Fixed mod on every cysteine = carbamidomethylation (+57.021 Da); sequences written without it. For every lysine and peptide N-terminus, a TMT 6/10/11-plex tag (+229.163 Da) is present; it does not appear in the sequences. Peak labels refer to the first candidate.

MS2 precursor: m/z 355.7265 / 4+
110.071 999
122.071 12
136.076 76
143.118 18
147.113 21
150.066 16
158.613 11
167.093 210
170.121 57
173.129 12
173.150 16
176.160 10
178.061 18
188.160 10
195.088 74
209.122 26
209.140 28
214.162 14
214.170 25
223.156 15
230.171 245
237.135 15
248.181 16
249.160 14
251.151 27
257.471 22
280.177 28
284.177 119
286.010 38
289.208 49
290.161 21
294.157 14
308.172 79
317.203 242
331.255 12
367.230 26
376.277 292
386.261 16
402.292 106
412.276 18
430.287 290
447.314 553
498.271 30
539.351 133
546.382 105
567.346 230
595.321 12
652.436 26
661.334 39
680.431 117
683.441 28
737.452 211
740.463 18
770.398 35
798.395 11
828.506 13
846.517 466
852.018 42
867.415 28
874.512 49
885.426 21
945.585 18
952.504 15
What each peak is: 110.071 immonium H, 167.093 internal GH-CO, 195.088 internal GH, 209.140 internal HV-CO, 223.156 internal LH-CO, 230.171 cleaved tag, 237.135 internal HV, 251.151 internal LH, 284.177 b3^2+, 289.208 a1, 294.157 internal GHV, 308.172 internal HLG, 317.203 b1, 376.277 y1, 402.292 a2, 412.276 b2-H2O, 430.287 b2, 447.314 y2, 539.351 a3, 546.382 y3, 567.346 b3, 652.436 a4, 680.431 b4, 683.441 y4, 737.452 b5, 740.463 y5, 846.517 a6, 874.512 b6
Proposed sequence: SLHLGHVAK (firm)
Modified residues: only the fixed ones; Chemical formula: C59[13C]8H112N16[15N]2O15; Calculated monoisotopic mass: 1418.8764 Da; Error: +0.4 ppm

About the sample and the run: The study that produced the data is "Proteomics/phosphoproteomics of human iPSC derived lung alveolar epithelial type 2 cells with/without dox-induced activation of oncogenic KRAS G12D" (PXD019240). The sample is from Homo sapiens. Proteins were digested with trypsin. Which instrument? Q Exactive HF-X. Charge deconvolution was applied to those fragments whose charge was readable.